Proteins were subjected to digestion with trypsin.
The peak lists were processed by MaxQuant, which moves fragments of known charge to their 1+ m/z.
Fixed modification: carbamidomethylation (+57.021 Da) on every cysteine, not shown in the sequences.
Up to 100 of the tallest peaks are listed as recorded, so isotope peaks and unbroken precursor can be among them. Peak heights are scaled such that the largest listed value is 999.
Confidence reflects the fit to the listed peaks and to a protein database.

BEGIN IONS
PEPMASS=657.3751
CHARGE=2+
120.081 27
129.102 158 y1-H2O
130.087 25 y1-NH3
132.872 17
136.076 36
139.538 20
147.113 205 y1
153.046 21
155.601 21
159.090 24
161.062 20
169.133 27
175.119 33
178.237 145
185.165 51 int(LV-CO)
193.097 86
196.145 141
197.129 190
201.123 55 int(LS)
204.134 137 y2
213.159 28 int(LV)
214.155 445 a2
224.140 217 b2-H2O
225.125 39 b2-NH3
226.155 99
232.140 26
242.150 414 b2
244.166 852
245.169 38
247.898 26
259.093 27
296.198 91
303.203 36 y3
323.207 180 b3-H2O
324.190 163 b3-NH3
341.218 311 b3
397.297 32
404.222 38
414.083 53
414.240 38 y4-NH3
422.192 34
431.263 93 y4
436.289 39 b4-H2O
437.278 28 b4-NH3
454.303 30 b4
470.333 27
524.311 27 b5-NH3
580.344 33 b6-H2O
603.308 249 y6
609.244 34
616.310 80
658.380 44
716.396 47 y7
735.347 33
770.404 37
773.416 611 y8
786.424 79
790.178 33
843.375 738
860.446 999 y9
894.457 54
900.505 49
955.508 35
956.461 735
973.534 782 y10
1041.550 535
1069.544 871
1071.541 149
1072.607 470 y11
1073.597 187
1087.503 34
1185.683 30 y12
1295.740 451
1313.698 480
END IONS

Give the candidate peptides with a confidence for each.
QLVLSGLGDQVGK
Match confidence: 0.99

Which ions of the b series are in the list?
b2, b3 and b4.

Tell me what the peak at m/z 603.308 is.
m/z 603.308 is labelled y6, which refers to the last 6 residues (GDQVGK), charge 1+.

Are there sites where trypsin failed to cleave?
None present.